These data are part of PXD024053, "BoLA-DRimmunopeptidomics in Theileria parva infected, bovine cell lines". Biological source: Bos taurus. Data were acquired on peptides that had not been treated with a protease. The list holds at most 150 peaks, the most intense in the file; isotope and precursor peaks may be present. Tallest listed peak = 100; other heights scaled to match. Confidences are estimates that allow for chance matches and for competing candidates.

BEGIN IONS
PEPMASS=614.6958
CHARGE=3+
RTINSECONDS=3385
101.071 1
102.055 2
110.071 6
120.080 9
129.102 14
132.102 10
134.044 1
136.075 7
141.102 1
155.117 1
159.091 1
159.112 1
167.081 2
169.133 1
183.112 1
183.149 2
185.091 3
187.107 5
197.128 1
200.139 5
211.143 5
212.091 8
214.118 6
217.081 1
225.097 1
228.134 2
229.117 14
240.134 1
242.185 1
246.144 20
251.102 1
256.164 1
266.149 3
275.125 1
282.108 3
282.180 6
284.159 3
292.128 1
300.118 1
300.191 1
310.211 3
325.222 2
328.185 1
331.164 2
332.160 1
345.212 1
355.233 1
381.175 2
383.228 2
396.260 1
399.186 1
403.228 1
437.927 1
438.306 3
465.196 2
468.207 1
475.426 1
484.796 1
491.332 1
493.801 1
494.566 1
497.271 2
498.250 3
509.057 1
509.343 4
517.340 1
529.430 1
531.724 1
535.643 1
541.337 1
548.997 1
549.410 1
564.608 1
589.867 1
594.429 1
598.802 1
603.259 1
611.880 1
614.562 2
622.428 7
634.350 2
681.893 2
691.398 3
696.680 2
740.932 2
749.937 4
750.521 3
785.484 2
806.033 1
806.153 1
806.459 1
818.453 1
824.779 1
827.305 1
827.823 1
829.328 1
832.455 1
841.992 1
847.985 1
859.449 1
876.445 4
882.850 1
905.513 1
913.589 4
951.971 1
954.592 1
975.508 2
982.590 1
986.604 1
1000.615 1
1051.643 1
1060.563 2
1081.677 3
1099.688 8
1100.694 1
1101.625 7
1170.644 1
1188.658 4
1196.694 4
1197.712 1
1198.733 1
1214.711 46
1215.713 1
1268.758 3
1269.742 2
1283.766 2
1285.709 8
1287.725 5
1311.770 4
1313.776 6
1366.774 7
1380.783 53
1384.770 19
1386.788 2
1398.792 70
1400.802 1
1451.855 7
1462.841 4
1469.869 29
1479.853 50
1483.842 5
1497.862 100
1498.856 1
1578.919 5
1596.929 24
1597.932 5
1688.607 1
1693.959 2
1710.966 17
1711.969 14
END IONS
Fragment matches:
y1: 132.102
Imm-Y: 136.075
int. SV-CO: 159.112
int. PS-H2O: 167.081
int. PV-CO: 169.133
a2: 183.149
int. PS: 185.091
int. SV: 187.107
int. PV: 197.128
int. KA: 200.139
b2: 211.143
int. VN: 214.118
y2-H2O: 228.134
y2-NH3: 229.117
int. LK: 242.185
y2: 246.144
int. YS: 251.102
int. PSV-H2O: 266.149
int. DPS-H2O: 282.108
int. PSV: 284.159
int. DPS: 300.118
b3: 310.211
int. PVK: 325.222
y3-NH3: 328.185
y3: 345.212
int. PSVV: 383.228
int. PVKA: 396.260
int. SVDP: 399.186
b4: 438.306
int. YSVD: 465.196
b5-H2O: 491.332
int. PSVVN: 497.271
b5: 509.343
b10-H2O++: 541.337
a6: 594.429
b6: 622.428
b7: 750.521
b8: 913.589
b9: 1000.615
b10-H2O: 1081.677
b10: 1099.688
b10 13C: 1100.694
b11-H2O: 1196.694
b11: 1214.711
b11 13C: 1215.713
a12: 1283.766
b12: 1311.770
b13-H2O: 1380.783
b13: 1398.792
a14: 1469.869
b14-H2O: 1479.853
b14: 1497.862
b14 13C: 1498.856
b15-H2O: 1578.919
b15: 1596.929
b15 13C: 1597.932
b16-NH3: 1693.959
b16: 1710.966
b16 13C: 1711.969
Possible identities: {"IPVKALKYSVDPSVVNI": "secure"}
Modified residues: none; Formula: C86H144N20O24; Precursor error: -0.4 ppm; Intensity explained: 73%; Backbone bonds with an ion: 15 of 16; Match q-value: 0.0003; Protein: Anion exchange protein (SLC4A7, A0A3Q1MXN1); Residues: 1184-1200; Precursor neutral mass: 1841.066 Da; Residues whose order the peaks leave open: I1-P2